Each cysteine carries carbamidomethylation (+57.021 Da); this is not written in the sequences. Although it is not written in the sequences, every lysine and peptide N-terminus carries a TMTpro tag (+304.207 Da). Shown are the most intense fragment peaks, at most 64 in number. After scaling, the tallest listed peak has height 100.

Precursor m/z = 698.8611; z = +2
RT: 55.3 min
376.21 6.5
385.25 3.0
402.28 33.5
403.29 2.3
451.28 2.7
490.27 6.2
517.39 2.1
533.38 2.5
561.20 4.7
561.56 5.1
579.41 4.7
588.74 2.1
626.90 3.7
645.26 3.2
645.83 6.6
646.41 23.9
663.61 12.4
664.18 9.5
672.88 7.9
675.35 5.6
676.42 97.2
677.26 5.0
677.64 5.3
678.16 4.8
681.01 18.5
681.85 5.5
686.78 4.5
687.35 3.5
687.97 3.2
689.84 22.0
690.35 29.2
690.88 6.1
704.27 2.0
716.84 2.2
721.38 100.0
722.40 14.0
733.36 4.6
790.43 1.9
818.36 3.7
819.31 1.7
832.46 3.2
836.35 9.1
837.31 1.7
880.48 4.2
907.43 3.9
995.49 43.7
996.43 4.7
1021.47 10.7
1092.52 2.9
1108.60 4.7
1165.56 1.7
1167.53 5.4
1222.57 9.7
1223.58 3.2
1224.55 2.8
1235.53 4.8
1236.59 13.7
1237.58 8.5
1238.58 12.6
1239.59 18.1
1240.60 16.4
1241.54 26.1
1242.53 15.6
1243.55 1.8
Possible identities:
1) ANAN[Deamidated]GFDLNR: 99%
Elemental formula: C53[13C]7H94N16[15N]2O20
Monoisotopic mass: 1395.7067 Da
Precursor error: +0.7 ppm
Explained intensity: 60%
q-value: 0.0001
Neutral mass: 1395.708 Da
Residues whose order the peaks leave open: none
Peak annotations:
376.21 6.5 <b1>
385.25 3.0 <y3-17>
402.28 33.5 <y3>
403.29 2.3 <y3+i>
451.28 2.7 <?>
490.27 6.2 <b2>
517.39 2.1 <y4>
533.38 2.5 <a3>
561.20 4.7 <b3>
561.56 5.1 <?>
579.41 4.7 <?>
588.74 2.1 <?>
626.90 3.7 <?>
645.26 3.2 <?>
645.83 6.6 <?>
646.41 23.9 <y5-18>
663.61 12.4 <?>
664.18 9.5 <?>
672.88 7.9 <?>
675.35 5.6 <?>
676.42 97.2 <b4>
677.26 5.0 <b4+i>
677.64 5.3 <?>
678.16 4.8 <?>
681.01 18.5 <?>
681.85 5.5 <?>
686.78 4.5 <?>
687.35 3.5 <?>
687.97 3.2 <?>
689.84 22.0 <parent-18^2>
690.35 29.2 <?>
690.88 6.1 <?>
704.27 2.0 <?>
716.84 2.2 <?>
721.38 100.0 <y6>
722.40 14.0 <y6+i>
733.36 4.6 <b5>
790.43 1.9 <?>
818.36 3.7 <y7-18>
819.31 1.7 <?>
832.46 3.2 <?>
836.35 9.1 <y7>
837.31 1.7 <y7+i>
880.48 4.2 <b6>
907.43 3.9 <y8>
995.49 43.7 <b7>
996.43 4.7 <b7+i>
1021.47 10.7 <y9>
1092.52 2.9 <?>
1108.60 4.7 <b8>
1165.56 1.7 <?>
1167.53 5.4 <?>
1222.57 9.7 <b9>
1223.58 3.2 <b9+i>
1224.55 2.8 <?>
1235.53 4.8 <?>
1236.59 13.7 <?>
1237.58 8.5 <?>
1238.58 12.6 <?>
1239.59 18.1 <?>
1240.60 16.4 <?>
1241.54 26.1 <?>
1242.53 15.6 <?>
1243.55 1.8 <?>

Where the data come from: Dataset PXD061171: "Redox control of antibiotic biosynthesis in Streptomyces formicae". Sample origin: Streptomyces formicae. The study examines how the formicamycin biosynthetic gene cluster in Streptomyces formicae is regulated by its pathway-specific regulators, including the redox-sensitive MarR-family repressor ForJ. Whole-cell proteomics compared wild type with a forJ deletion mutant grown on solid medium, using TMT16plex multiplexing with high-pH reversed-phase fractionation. Experimental condition: material: whole-cell biomass; medium: SFM agar; time: 5 days growth. Protein digestion was performed with trypsin. Instrument: Orbitrap Eclipse (fragmentation by CID). Fragment masses are of low resolution, good to about 0.5 m/z.